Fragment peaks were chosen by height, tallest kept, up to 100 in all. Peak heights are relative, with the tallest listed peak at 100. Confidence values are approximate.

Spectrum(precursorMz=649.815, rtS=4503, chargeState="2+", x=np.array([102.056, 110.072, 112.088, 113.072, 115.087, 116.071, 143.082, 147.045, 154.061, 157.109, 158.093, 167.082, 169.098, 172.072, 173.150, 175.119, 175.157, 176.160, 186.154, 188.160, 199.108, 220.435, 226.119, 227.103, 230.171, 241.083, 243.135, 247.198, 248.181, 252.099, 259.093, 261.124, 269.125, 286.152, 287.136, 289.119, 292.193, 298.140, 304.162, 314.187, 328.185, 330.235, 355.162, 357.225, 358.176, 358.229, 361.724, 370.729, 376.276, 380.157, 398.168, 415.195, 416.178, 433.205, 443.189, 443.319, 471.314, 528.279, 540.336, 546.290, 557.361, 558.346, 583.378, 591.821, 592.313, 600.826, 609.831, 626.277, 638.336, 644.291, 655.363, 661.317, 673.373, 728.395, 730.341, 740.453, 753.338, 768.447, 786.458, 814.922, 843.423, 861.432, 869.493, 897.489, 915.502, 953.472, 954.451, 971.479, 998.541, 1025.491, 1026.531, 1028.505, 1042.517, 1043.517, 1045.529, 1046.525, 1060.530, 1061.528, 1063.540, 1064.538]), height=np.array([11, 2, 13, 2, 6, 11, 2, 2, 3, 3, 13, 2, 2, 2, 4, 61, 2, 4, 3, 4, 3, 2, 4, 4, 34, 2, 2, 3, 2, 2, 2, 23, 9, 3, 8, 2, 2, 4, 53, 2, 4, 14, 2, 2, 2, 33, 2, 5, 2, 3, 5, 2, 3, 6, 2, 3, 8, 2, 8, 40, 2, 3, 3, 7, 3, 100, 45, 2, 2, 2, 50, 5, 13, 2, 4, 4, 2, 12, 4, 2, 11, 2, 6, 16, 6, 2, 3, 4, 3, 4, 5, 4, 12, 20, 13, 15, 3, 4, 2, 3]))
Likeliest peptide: [TMT6plex]-QLS[Phospho]DIEER
Confidence: very high
Modifications: a TMT 6/10/11-plex tag on the N-terminus and phosphorylation on S3 | Chemical formula: C48[13C]4H89N13[15N]O22P | Theoretical neutral mass: 1297.6118 Da | Explained intensity: 61% | Bond coverage: 7 of 7 | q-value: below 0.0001 | Protein: Neurofilament medium polypeptide (Nefm, P08553) | Protein positions: 342-349 | Order not shown by the fragments: none
Peaks accounted for: 102.056 imm(E); 112.088 imm(R-NH3); 157.109 y1-H2O+; 158.093 y1-NH3+; 175.119 y1+; 230.171 tag ion; 241.083 EE-H2O internal; 243.135 IE internal; 259.093 EE internal; 286.152 y2-H2O+; 287.136 y2-NH3+; 304.162 y2+; 330.235 a1+; 358.229 b1+; 415.195 y3-H2O+; 416.178 y3-NH3+; 433.205 y3+; 443.319 a2+; 471.314 b2+; 528.279 y4-H2O+; 540.336 b3-H3PO4+; 546.290 y4+; 600.826 p-H3PO4++; 644.291 y5-NH3+; 655.363 b4-H3PO4+; 661.317 y5+; 730.341 y6-H3PO4+; 753.338 b4+; 768.447 b5-H3PO4+; 843.423 y7-H3PO4+; 897.489 b6-H3PO4+; 1026.531 b7-H3PO4+

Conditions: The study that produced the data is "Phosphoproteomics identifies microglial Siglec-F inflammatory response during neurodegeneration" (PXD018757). Source organism: Mus musculus. Conditions of this sample: method: TMT labelled, phosphopeptide enrichment, LC-MS/MS. Protease: trypsin. Fragmented using HCD.